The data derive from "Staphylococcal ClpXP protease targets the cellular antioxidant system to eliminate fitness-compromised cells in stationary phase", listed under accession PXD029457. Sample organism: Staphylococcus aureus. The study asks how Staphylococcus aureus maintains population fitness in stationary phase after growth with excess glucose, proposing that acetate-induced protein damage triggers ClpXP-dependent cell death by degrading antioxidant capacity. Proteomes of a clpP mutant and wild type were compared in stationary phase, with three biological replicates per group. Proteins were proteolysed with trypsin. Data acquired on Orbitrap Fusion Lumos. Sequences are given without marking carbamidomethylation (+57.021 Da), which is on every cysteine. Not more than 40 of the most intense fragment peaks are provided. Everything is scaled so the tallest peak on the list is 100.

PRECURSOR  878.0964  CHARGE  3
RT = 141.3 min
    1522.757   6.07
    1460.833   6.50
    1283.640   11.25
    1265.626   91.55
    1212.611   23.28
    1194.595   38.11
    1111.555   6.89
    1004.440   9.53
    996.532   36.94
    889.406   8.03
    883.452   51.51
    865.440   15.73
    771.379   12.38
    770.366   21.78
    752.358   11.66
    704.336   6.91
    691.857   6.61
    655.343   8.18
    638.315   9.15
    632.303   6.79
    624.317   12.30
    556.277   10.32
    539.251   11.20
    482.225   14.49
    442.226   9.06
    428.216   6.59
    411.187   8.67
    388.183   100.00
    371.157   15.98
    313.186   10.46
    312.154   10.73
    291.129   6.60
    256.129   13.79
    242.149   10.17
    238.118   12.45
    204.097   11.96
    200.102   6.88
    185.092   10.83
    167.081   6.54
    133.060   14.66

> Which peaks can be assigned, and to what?
133.060 (y1+ +N) | 204.097 (y2+ +A) | 291.129 (y3+ +S) | 388.183 (y4+ +P) | 200.102 (b2+ +QA) | 313.186 (b3+ +I) | 428.216 (b4+ +D) | 556.277 (b6+ +AG) | 655.343 (b7+ +V) | 770.366 (b8+ +D) | 883.452 (b9+ +I) | 996.532 (b10+ +I) | 1111.555 (b11+ +D) | 1212.611 (b12+ +T) | 1283.640 (b13+ +A) | 371.157 (y4-NH3+) | 411.187 (b4-NH3+) | 482.225 (b5-NH3+) | 539.251 (b6-NH3+) | 638.315 (b7-NH3+) | 752.358 (b8-H2O+) | 865.440 (b9-H2O+) | 1194.595 (b12-H2O+) | 1265.626 (b13-H2O+) | 1522.757 (b16-H2O+) | 167.081 (internal-PS-H2O) | 185.092 (internal-PS) | 238.118 (internal-PSA-H2O) | 242.149 (internal-AVA) | 256.129 (internal-PSA)

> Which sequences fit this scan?
1. QAIDAGVDIIDTAVASMSGLTSQPSAN, probability 99%

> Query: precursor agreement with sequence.
The m/z calculates to 878.0972, so the error is -0.9 ppm.

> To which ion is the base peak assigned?
The annotation at m/z 388.183 is y4+, which stands for the last 4 residues (PSAN), charge 1+.

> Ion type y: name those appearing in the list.
y1, y2, y3 and y4.

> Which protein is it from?
Pyruvate carboxylase (pycA, A0A0H3JRU9), residues 755 to 781.